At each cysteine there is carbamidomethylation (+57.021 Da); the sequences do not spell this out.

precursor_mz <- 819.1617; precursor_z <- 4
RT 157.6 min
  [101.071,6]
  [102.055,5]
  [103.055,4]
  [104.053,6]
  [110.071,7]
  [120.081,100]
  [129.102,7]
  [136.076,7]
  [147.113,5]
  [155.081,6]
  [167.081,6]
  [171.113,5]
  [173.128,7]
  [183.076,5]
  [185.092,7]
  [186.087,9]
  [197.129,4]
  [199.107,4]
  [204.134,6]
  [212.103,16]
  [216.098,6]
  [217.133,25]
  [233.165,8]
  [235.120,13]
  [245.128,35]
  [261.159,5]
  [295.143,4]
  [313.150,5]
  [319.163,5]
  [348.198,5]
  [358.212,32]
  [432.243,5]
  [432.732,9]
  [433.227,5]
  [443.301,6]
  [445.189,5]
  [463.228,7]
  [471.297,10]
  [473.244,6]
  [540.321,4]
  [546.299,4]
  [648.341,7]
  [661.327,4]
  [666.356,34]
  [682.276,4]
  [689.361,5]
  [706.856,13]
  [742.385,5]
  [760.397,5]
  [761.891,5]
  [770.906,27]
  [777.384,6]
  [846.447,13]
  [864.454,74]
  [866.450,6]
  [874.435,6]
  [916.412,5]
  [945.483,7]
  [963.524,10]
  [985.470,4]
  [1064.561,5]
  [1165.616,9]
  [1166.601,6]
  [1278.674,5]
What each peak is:
m/z 147.113: y(1) +K
m/z 204.134: y(2) +G
m/z 319.163: y(3) +D
m/z 432.243: y(4) +L
m/z 666.356: y(6) +PH
m/z 864.454: y(8) +PT
m/z 432.732: y(8)^2
m/z 963.524: y(9) +V
m/z 1064.561: y(10) +T
m/z 1165.616: y(11) +T
m/z 245.128: b(2) +PF
m/z 358.212: b(3) +L
m/z 471.297: b(4) +L
m/z 689.361: b(6) +SM
m/z 760.397: b(7) +A
m/z 945.483: b(9) +NA
m/z 129.102: y(1)-H2O
m/z 648.341: y(6)-H2O
m/z 846.447: y(8)-H2O
m/z 540.321: b(5)-H2O
m/z 742.385: b(7)-H2O
m/z 985.470: b(10)-NH3
m/z 217.133: a(2)
m/z 443.301: a(4)
m/z 155.081: int. GP
m/z 171.113: int. PT-CO
m/z 186.087: int. AN
m/z 197.129: int. VP
m/z 199.107: int. PT
m/z 216.098: int. TN
m/z 233.165: int. FL-CO
m/z 235.120: int. PH
m/z 261.159: int. FL
m/z 295.143: int. FF
m/z 463.228: int. PHLD
m/z 546.299: int. PTPHL
m/z 661.327: int. PTPHLD
m/z 101.071: imm(Q)
m/z 104.053: imm(M)
m/z 110.071: imm(H)
m/z 120.081: imm(F)
Call: PFLLSMANAGPDTNGSQFFITTVPTPHLDGK
Confidence in the match: very strong
PTMs: none; Chemical formula: C148H225N37O45S; Mass error: +0.0 ppm; Bond coverage: 15 of 30; Source protein: peptidylprolyl isomerase (DASC09_007660, A0AAV5QFD7); Order not fixed by the main ion series: P1-F2, S5-M6, N8-A9, G10-I20, P24-T25, P26-H27

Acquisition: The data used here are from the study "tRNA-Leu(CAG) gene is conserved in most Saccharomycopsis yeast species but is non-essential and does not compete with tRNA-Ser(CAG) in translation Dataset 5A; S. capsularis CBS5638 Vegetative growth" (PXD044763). Organism: Saccharomycopsis capsularis. Cells scraped from YPD agar; Preomics iST lysis, LysC/trypsin digestion, with or without iST column fractionation; C18 nanoLC (60 or 180 min gradient) on Q Exactive, data-dependent top-12 HCD. Conditions of this sample: strain: CBS5638; material: cells; time: 3 days (vegetative growth); medium: YPD agar. Protease used: trypsin. MS2 spectra: HCD, acquired on Q Exactive.